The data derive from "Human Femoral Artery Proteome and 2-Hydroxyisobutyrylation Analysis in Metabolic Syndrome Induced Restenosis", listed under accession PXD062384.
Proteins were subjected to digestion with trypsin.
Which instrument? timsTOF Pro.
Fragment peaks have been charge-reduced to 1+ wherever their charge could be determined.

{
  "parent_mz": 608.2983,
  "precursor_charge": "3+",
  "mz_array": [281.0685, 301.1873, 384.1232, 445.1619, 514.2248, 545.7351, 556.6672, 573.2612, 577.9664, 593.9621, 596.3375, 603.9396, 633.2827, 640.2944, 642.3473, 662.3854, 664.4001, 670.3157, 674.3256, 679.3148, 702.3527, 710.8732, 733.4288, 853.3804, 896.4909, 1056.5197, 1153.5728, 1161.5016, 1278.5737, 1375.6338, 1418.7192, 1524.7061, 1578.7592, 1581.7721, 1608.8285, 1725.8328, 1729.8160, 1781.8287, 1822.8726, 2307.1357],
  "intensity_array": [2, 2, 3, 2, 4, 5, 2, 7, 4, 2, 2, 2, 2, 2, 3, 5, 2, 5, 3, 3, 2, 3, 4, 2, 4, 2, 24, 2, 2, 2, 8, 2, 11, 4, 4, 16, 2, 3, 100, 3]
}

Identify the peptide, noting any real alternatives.
PFC(cam)HKPC(cam)YATLFGPK (99%)

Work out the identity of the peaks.
301.19 = y3+, 545.74 = b8++, 573.26 = internal-FC(cam)HK, 662.39 = y6+, 670.32 = b5+, 679.31 = b11-H2O++, 733.43 = y7+, 896.49 = y8+, 1056.52 = y9+, 1153.57 = y10+, 1161.50 = b9+, 1375.63 = b11+, 1418.72 = y12+, 1578.76 = y13+, 1725.83 = y14+, 1822.87 = parent+

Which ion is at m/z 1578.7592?
m/z 1578.7592 is labelled y13+, which refers to the last 13 residues (CHKPCYATLFGPK), charge 1+.

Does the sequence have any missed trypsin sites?
Zero missed sites.

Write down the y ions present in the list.
y3, y6, y7, y8, y9, y10, y12, y13 and y14.